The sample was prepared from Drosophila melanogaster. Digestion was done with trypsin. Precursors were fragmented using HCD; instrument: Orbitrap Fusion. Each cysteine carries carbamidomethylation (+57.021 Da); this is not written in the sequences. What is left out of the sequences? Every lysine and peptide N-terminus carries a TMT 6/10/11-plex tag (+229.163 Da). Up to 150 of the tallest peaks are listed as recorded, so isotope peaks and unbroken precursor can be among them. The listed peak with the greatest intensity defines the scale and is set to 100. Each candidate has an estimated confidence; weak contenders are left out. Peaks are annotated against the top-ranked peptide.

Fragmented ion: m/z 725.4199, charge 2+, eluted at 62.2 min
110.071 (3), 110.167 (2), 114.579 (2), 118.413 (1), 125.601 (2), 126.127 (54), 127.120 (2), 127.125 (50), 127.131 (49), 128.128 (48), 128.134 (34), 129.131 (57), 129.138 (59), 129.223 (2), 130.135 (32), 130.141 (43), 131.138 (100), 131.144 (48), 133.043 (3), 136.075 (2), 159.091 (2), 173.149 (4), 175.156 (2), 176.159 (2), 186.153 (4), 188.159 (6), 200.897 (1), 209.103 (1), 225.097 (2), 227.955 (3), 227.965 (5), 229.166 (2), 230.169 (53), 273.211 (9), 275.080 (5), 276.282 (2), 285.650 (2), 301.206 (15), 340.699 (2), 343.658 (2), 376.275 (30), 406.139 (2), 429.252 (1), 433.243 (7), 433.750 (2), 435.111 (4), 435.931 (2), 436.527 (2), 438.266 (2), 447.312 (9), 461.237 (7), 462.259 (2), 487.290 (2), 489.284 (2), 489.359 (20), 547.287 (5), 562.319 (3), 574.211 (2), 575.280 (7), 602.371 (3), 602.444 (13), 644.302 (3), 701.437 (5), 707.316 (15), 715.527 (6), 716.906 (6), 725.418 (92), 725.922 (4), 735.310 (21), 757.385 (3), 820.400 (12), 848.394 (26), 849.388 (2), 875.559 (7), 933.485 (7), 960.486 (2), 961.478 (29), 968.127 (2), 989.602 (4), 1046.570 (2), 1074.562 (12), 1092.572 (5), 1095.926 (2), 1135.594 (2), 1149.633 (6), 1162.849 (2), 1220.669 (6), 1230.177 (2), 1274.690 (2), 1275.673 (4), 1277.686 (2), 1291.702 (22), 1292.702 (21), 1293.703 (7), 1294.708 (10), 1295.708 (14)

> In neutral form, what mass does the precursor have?
Multiplying (m/z − 1.00728) by 2 gives a neutral mass of 1448.825 Da.

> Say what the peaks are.
376.275 [y1+ +K], 489.359 [y2+ +L], 602.444 [y3+ +L], 715.527 [y4+ +L], 875.559 [y5+ +C], 989.602 [y6+ +N], 1149.633 [y7+ +C], 301.206 [b1+ +A], 461.237 [b2+ +C], 575.280 [b3+ +N], 735.310 [b4+ +C], 848.394 [b5+ +L], 961.478 [b6+ +L], 1074.562 [b7+ +L], 273.211 [a1+], 433.243 [a2+], 547.287 [a3+], 707.316 [a4+], 820.400 [a5+], 933.485 [a6+], 1046.570 [a7+], 716.906 [p-NH3++], 725.418 [p++], 275.080 [CN internal], 435.111 [CNC internal], 133.043 [imm C(cam)], 230.169 [intact tag], 126.127 [reporter], 127.120 [reporter], 127.125 [reporter], 127.131 [reporter], 128.128 [reporter], 128.134 [reporter], 129.131 [reporter], 129.138 [reporter], 130.135 [reporter], 130.141 [reporter], 131.138 [reporter], 131.144 [reporter], 725.922 [p++ isotope]

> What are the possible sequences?
ACNCLLLK, probability 99%